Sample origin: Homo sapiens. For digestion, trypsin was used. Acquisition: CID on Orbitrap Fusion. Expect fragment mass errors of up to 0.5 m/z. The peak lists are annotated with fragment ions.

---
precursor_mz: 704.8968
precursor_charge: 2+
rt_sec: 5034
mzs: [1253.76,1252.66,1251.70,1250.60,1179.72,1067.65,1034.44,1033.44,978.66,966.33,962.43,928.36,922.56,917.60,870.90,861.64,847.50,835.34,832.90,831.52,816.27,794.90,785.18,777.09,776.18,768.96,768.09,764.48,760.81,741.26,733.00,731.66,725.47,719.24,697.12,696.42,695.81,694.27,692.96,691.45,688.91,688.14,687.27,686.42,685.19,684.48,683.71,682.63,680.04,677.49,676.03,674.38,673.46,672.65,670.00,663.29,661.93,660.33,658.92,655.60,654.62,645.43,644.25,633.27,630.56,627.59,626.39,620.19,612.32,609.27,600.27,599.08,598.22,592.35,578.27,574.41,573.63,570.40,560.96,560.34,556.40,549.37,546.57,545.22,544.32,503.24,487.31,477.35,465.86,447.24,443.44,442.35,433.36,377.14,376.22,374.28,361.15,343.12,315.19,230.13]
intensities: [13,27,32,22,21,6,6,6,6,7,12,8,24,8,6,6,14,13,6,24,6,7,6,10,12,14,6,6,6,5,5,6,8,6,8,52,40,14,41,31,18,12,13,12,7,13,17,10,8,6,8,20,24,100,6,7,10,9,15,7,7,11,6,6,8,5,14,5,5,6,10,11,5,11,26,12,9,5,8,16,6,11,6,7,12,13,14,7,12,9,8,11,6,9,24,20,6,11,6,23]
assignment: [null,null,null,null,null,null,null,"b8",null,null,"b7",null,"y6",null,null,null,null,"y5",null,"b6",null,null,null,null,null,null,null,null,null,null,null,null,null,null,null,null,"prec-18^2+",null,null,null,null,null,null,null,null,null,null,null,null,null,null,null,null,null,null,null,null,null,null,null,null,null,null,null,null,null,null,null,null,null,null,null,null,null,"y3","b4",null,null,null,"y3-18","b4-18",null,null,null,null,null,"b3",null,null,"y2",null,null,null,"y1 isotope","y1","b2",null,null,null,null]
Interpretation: [+229.1629]-GSLSQEMAK[+229.1629]
Estimated probability: 99%
Molecular formula: C54[13C]8H107N13[15N]2O19S
Calculated mass: 1407.7797 Da
Error: -0.5 ppm
Bond coverage: 6 of 8
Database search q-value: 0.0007
Source protein: Biorientation of chromosomes in cell division protein 1-like 1 (BOD1L1, Q8NFC6)
Taxon: Homo sapiens
Precursor neutral mass: 1407.779 Da
Stretches of unproven order: G1-S2, Q5-E6